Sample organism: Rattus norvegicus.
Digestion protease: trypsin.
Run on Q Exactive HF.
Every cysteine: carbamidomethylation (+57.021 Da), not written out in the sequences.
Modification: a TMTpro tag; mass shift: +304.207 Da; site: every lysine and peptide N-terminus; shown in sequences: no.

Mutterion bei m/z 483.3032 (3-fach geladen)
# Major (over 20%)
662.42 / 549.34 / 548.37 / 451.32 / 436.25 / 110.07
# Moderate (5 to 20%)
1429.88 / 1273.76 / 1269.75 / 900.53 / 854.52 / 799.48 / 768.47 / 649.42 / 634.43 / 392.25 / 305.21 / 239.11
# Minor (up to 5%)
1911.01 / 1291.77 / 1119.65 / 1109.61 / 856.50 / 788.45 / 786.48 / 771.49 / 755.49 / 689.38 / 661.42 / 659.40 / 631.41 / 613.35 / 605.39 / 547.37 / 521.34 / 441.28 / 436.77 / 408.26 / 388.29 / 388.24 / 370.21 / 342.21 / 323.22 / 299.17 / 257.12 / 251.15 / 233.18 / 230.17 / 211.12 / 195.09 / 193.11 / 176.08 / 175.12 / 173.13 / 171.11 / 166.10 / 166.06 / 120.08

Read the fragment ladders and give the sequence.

The precursor's neutral mass is 1446.888 Da, given m/z 483.3032 and charge 3+.

Beginning at water plus a proton (19.018), read the y ions from the C-terminus:
y1 451.32: +432.30 = K(+304.21)
y2 548.37: +97.05 = P
y3 649.42: +101.05 = T
y4 786.48: +137.06 = H
End of the y ladder to MH+: 661.42 = an unread stretch

b fragments, read from the N-terminus, starting with one proton (1.007):
b1 436.25: +435.24 = M with the terminal +304.21
b2 549.34: +113.09 = L/I
b3 662.42: +113.08 = L/I
b4 799.48: +137.06 = H
b5 900.53: +101.05 = T
From the last b ion up to MH+ less water: 529.35 = a gap that could be K(+304.21) + P

Match: MLIHTPK, calculated mass 1446.888 Da. The mass differences alone cannot distinguish L from I.

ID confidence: confident, 99%
Fragment assignments:
| m/z | ion |
|---|---|
| 110.07 | imm(H) |
| 662.42 | b3 |
| 548.37 | y2 |
| 549.34 | b2 |
| 451.32 | y1 |
| 436.25 | b1 |
| 799.48 | b4 |
| 768.47 | y4-H2O |
| 634.43 | a3 |
| 649.42 | y3 |
| 305.21 | intact tag |
| 239.11 | int. HT |
| 900.53 | b5 |
| 521.34 | a2 |
| 771.49 | a4 |
| 408.26 | a1 |
| 631.41 | y3-H2O |
| 786.48 | y4 |
| 251.15 | int. IH |
| 211.12 | int. HT-CO |
| 441.28 | y5-H2O++ |